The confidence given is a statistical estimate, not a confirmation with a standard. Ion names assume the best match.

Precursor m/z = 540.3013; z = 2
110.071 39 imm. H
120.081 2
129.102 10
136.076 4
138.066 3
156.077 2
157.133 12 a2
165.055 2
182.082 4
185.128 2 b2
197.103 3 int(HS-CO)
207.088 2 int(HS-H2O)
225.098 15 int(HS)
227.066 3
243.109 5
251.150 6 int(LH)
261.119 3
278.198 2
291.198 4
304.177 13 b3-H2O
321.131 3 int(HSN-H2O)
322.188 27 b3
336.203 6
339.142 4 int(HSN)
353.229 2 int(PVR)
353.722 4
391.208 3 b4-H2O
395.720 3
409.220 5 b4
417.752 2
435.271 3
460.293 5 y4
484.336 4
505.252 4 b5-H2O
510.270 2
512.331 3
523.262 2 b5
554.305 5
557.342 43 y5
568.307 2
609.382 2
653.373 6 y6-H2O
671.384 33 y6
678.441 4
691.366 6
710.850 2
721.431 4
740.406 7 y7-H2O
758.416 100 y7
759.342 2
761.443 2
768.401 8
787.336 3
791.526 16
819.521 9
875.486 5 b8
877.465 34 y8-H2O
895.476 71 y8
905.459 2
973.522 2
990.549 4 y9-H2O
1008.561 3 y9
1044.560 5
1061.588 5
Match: ALHSNPVRVS (confidence 0.99)
Modifications: none; Calculated monoisotopic mass: 1078.5883 Da; Explained intensity: 75%; Bond coverage: 7 of 9; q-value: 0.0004; Source protein: ATP-dependent RNA helicase (B0511.6, O61815); Position in protein: 267-276; Organism: Caenorhabditis elegans; Observed mass: 1078.588 Da; Order taken from the database: V7-R8, V9-S10

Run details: organism=Caenorhabditis elegans. Sample details: strain: syp-4::ha(ie29); gfp::cosa-1(meIs8); genotype: HA-tagged SYP-4, GFP-tagged COSA-1; material: meiotic nuclei from germline; time: young adult (48 hours after L1); medium: peptone-enriched nematode growth medium with E. coli OP50; treatment: bait: anti-HA antibody (SYP-4::HA); extract: anti-HA immunoprecipitation, in-gel digestion. The proteins had been digested by chymotrypsin.